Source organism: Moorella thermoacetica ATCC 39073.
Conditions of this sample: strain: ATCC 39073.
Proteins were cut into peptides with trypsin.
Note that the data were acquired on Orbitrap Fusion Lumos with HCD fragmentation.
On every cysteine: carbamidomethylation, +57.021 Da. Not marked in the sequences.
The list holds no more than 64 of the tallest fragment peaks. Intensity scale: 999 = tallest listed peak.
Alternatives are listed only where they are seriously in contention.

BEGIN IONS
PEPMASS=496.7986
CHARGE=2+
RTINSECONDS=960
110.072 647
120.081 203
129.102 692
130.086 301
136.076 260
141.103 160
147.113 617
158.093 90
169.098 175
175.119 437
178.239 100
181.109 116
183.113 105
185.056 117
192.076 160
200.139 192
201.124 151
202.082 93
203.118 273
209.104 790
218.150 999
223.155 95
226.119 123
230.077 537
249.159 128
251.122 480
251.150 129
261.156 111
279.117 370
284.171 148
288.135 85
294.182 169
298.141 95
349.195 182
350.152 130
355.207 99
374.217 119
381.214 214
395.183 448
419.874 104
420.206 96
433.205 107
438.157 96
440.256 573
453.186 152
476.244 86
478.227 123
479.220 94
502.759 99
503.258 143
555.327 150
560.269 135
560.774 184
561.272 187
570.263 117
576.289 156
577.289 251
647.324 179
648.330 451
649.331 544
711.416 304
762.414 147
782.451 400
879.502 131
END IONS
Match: IPAGVTVAHK, firm
Chemical formula: C45H77N13O12
Precursor mass error: +1.2 ppm
Observed mass: 991.583 Da
Annotation: 110.072 (imm(H)), 129.102 (y1-H2O), 130.086 (y1-NH3), 147.113 (y1), 226.119 (internal-PAG), 284.171 (y2), 355.207 (y3), 440.256 (y9++), 555.327 (y5), 711.416 (y7), 782.451 (y8), 879.502 (y9)